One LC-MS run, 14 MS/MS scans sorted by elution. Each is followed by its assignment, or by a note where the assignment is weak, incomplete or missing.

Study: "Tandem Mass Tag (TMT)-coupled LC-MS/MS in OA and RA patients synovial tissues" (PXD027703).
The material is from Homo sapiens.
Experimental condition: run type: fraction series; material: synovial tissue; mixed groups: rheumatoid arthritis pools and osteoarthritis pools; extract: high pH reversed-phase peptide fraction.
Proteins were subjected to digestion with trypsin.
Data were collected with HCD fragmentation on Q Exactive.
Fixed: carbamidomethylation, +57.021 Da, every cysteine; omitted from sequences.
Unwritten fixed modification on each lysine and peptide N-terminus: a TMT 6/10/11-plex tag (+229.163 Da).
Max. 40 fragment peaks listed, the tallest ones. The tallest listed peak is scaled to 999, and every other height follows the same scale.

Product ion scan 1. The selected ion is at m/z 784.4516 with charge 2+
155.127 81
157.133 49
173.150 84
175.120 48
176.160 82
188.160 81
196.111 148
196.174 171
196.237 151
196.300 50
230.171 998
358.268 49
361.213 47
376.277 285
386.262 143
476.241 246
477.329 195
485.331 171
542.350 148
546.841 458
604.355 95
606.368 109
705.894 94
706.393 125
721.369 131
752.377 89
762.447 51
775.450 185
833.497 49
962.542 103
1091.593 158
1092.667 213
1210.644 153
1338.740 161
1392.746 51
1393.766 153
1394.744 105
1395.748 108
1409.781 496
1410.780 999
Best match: MDKEETK (almost certain, 99%)
Modified residues: only the fixed ones
Theoretical neutral mass: 1566.8896 Da
Bond coverage: 6 of 6
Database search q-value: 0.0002
Observed mass: 1566.889 Da
Order taken from the database: none
Matched peaks:
tag ion: 230.171
y1-H2O: 358.268
b1: 361.213
y1: 376.277
b2: 476.241
y2: 477.329
y5++: 546.841
y6++: 604.355
y3: 606.368
parent-H2O++: 775.450
b3: 833.497
b4: 962.542
b5: 1091.593
y5: 1092.667

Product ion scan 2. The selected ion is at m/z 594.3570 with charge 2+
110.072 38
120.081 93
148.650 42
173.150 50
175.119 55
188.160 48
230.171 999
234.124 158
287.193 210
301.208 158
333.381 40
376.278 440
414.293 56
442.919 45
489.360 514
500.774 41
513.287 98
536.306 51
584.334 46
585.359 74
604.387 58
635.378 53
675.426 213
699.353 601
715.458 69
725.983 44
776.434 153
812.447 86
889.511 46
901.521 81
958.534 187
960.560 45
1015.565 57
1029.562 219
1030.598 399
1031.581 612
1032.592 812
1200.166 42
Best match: GPEADIK (almost certain, 99%)
Modified residues: only the fixed ones
Theoretical neutral mass: 1186.6963 Da
Bond coverage: 5 of 6
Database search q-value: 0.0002
Observed mass: 1186.699 Da
Order taken from the database: P2-E3
Matched peaks:
tag ion: 230.171
b1: 287.193
y1: 376.278
y2: 489.360
b3: 513.287
b4: 584.334
parent-H2O++: 585.359
y3: 604.387
y4: 675.426
b5: 699.353
b6: 812.447
y6: 901.521

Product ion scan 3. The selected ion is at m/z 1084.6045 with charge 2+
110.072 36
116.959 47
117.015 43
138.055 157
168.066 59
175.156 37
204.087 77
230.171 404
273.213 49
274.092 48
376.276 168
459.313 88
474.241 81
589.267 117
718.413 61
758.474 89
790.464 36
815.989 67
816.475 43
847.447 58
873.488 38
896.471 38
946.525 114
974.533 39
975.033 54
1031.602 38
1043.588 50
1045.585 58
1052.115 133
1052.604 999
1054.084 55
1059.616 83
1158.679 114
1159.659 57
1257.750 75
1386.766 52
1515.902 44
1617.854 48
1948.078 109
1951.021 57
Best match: EDDKLVVECVM[Oxidation]K (almost certain, 99%)
Modified residues: oxidation on M11
Theoretical neutral mass: 2167.1837 Da
Bond coverage: 7 of 11
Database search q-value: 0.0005
Observed mass: 2167.194 Da
Order taken from the database: E1-D2, E8-M11
Matched peaks:
tag ion: 230.171
y1: 376.276
y2-CH4SO: 459.313
b2: 474.241
b3: 589.267
y4-CH4SO: 718.413
y9-CH4SO++: 758.474
y9++: 790.464
b4: 946.525
parent-CH4SO++: 1052.604
b5: 1059.616
b6: 1158.679
b7: 1257.750

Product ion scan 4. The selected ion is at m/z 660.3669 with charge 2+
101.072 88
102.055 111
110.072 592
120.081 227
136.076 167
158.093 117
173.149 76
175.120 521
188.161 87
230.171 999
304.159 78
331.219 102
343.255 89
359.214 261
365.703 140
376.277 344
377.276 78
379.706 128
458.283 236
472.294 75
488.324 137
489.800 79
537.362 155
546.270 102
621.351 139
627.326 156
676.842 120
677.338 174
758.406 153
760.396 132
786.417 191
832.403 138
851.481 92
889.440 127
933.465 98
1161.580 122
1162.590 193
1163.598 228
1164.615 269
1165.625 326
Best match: EQVMDTLVR (almost certain, 98%)
Modified residues: only the fixed ones
Theoretical neutral mass: 1318.7118 Da
Bond coverage: 4 of 8
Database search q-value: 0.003
Observed mass: 1318.719 Da
Order taken from the database: Q2-D5, L7-V8
Matched peaks:
immonium Q: 101.072
immonium E: 102.055
y1-NH3: 158.093
y1: 175.120
tag ion: 230.171
a1: 331.219
b1: 359.214
y4: 488.324
b5: 832.403
b6: 933.465

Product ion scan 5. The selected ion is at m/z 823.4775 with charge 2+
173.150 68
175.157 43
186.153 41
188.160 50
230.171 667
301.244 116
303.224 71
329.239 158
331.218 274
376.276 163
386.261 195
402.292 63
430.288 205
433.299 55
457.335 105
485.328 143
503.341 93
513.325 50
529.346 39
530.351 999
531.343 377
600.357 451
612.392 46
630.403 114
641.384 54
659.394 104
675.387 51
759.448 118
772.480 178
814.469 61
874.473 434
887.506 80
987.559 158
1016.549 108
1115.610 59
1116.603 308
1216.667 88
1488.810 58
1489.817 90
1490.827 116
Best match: TVTVEDLEPGK (almost certain, 99%)
Modified residues: only the fixed ones
Theoretical neutral mass: 1644.9340 Da
Bond coverage: 10 of 10
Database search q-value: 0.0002
Observed mass: 1644.940 Da
Order taken from the database: none
Matched peaks:
tag ion: 230.171
a1: 303.224
b1: 331.218
y1: 376.276
a2: 402.292
b2: 430.288
y2: 433.299
a3: 503.341
b3-H2O: 513.325
y3: 530.351
b4-H2O: 612.392
b4: 630.403
y4-H2O: 641.384
y4: 659.394
b5: 759.448
y5: 772.480
parent-H2O++: 814.469
b6: 874.473
y6: 887.506
b7: 987.559
y7: 1016.549
y8: 1115.610
b8: 1116.603
y9: 1216.667

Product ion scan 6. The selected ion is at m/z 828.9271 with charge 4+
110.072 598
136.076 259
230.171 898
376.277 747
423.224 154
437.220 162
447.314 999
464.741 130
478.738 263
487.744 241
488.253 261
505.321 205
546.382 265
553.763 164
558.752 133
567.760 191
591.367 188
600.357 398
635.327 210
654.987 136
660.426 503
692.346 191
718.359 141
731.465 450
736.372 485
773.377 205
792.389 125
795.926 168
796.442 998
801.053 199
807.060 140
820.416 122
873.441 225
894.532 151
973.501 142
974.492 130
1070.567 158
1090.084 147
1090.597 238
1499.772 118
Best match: EEFTHTCPEDKEIENTYANVAK (almost certain, 99%)
Modified residues: only the fixed ones
Theoretical neutral mass: 3311.6589 Da
Bond coverage: 14 of 21
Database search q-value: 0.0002
Observed mass: 3311.679 Da
Order taken from the database: E1-E2, P8-I13, E14-N15
Matched peaks:
immonium H: 110.072
immonium Y: 136.076
tag ion: 230.171
y1: 376.277
b5++: 437.220
y2: 447.314
b6-H2O++: 478.738
b6++: 487.744
b2: 488.253
y3: 546.382
b7-H2O++: 558.752
b7++: 567.760
b3: 635.327
y4: 660.426
b13+++: 692.346
b4-H2O: 718.359
y5: 731.465
b4: 736.372
b15+++: 773.377
b16+++: 807.060
b5: 873.441
y6: 894.532
b6: 974.492
y15++: 1090.084

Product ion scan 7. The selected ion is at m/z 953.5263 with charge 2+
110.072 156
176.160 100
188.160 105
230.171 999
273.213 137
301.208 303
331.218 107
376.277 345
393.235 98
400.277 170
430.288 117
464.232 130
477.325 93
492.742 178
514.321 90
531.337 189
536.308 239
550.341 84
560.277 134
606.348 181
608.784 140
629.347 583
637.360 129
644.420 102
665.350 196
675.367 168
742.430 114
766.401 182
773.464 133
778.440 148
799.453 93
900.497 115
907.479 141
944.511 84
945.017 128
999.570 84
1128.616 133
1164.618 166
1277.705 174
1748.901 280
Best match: AVNDLGTVEIECK (almost certain, 99%)
Modified residues: only the fixed ones
Theoretical neutral mass: 1905.0283 Da
Bond coverage: 12 of 12
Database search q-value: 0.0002
Observed mass: 1905.038 Da
Order taken from the database: none
Matched peaks:
tag ion: 230.171
a1: 273.213
b1: 301.208
y1: 376.277
b2: 400.277
b3: 514.321
y2: 536.308
b4: 629.347
y3: 665.350
b5: 742.430
y4: 778.440
b6: 799.453
b7: 900.497
y5: 907.479
parent-H2O++: 944.511
parent-NH3++: 945.017
b8: 999.570
b9: 1128.616
y8: 1164.618
y9: 1277.705

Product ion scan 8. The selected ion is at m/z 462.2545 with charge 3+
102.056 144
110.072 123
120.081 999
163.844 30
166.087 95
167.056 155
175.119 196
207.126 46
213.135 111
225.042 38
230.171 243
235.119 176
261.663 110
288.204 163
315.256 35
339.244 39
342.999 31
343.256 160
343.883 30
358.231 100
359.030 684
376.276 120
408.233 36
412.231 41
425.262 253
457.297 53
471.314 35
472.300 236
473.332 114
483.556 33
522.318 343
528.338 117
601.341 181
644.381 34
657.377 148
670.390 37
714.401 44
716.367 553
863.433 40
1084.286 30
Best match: IEEDFPHIR (almost certain, 99%)
Modified residues: only the fixed ones
Theoretical neutral mass: 1383.7350 Da
Bond coverage: 8 of 8
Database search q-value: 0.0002
Observed mass: 1383.742 Da
Order taken from the database: none
Matched peaks:
immonium E: 102.056
immonium H: 110.072
immonium F: 120.081
y1: 175.119
PH-CO internal: 207.126
y3++: 213.135
tag ion: 230.171
PH internal: 235.119
y4++: 261.663
y2: 288.204
a1: 315.256
b1: 343.256
y3-NH3: 408.233
y3: 425.262
b2: 472.300
y4: 522.318
b3: 601.341
b4: 716.367
b5: 863.433

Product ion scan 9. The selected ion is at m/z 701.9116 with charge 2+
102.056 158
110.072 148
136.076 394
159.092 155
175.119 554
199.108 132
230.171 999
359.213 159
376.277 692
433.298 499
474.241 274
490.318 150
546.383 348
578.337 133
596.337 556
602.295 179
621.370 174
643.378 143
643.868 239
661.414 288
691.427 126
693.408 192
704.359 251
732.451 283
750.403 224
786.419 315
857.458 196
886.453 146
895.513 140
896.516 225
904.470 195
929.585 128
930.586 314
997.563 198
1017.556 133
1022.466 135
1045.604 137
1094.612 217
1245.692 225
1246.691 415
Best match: EDGAISTIVLR (highly likely, 90%)
Modified residues: only the fixed ones
Theoretical neutral mass: 1401.8030 Da
Bond coverage: 4 of 10
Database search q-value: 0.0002
Observed mass: 1401.809 Da
Order taken from the database: G3-A4, I5-L10
Matched peaks:
immonium E: 102.056
y1: 175.119
tag ion: 230.171
b1: 359.213
b2: 474.241
b4: 602.295
y9: 929.585

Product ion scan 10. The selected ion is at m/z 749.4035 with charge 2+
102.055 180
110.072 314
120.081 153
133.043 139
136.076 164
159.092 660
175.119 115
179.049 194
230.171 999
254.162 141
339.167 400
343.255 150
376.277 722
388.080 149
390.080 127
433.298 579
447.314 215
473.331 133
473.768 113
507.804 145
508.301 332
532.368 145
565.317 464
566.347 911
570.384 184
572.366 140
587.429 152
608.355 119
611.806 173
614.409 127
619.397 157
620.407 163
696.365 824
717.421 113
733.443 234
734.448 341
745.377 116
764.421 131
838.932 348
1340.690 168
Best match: LFEDGEMAK (highly likely, 90%)
Modified residues: only the fixed ones
Theoretical neutral mass: 1496.7951 Da
Bond coverage: 4 of 8
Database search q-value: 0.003
Observed mass: 1496.792 Da
Order taken from the database: F2-D4, G5-M7
Matched peaks:
immonium E: 102.055
immonium F: 120.081
tag ion: 230.171
b1: 343.255
y1: 376.277
y2: 447.314
y5: 764.421

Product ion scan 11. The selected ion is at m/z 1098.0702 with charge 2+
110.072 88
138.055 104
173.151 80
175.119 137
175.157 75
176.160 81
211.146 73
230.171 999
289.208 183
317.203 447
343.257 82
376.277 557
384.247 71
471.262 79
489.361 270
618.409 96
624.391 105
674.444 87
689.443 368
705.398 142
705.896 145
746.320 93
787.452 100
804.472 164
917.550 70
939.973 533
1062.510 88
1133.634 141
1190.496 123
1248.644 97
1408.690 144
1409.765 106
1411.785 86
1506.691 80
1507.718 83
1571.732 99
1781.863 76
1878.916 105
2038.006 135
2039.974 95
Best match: EGETATFVCELSHEK (about even, 60%); else SPEESTESTDSQKRR (less likely, 5%)
Observed mass: 2194.126 Da
Matched peaks, taking the likeliest candidate:
immonium H: 110.072
tag ion: 230.171
y1: 376.277

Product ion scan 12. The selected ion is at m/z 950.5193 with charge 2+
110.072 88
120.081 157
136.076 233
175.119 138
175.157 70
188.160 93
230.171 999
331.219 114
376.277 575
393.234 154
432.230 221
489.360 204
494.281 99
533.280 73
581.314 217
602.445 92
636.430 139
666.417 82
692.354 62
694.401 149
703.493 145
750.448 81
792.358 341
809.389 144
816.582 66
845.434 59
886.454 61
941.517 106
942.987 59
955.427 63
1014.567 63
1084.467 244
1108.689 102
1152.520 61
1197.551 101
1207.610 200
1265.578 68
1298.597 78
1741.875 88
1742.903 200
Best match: SDTSGDYEITLLK (almost certain, 99%)
Modified residues: only the fixed ones
Theoretical neutral mass: 1899.0243 Da
Bond coverage: 9 of 12
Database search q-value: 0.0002
Observed mass: 1899.024 Da
Order taken from the database: S1-D2, S4-D6
Matched peaks:
immonium Y: 136.076
tag ion: 230.171
y1: 376.277
b2: 432.230
y2: 489.360
b3: 533.280
y3: 602.445
y4: 703.493
b6: 792.358
y5: 816.582
parent-H2O++: 941.517
b7: 955.427
b8: 1084.467
y7: 1108.689
b9: 1197.551
b10: 1298.597

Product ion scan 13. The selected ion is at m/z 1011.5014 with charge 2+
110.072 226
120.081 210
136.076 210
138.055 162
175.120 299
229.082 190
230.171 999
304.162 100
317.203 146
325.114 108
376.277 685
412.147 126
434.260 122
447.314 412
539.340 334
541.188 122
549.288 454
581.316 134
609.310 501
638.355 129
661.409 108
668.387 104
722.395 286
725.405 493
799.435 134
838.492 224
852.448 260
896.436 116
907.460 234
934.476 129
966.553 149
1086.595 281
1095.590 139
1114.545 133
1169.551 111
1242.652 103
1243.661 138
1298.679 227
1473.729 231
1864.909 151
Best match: FGDPLGYEDVIPEADR (highly likely, 90%)
Modified residues: only the fixed ones
Theoretical neutral mass: 2020.9945 Da
Bond coverage: 4 of 15
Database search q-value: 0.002
Observed mass: 2020.988 Da
Order taken from the database: F1-G2, P4-D9, V10-D15
Matched peaks:
immonium F: 120.081
immonium Y: 136.076
y1: 175.120
tag ion: 230.171
b2: 434.260
b3: 549.288
y7: 799.435
y13: 1473.729

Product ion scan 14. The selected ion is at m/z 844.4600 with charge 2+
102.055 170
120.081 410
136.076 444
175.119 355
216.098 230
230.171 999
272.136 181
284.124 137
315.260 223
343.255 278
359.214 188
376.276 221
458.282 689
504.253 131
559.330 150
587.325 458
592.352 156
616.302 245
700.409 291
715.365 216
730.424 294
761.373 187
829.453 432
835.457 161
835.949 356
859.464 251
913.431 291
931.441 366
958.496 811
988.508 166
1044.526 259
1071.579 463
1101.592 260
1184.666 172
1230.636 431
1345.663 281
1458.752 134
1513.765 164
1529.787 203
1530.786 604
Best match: LDELEELLTNNR (almost certain, 99%)
Modified residues: only the fixed ones
Theoretical neutral mass: 1686.8991 Da
Bond coverage: 9 of 11
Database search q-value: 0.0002
Observed mass: 1686.905 Da
Order taken from the database: T9-N11
Matched peaks:
immonium E: 102.055
y1: 175.119
TN internal: 216.098
tag ion: 230.171
y2-NH3: 272.136
a1: 315.260
b1: 343.255
b2: 458.282
y4: 504.253
a3: 559.330
b3: 587.325
b4: 700.409
y6: 730.424
b5: 829.453
parent-H2O++: 835.457
parent-NH3++: 835.949
y7: 859.464
b6: 958.496
y8: 988.508
b7: 1071.579
y9: 1101.592
b8: 1184.666
y10: 1230.636
y11: 1345.663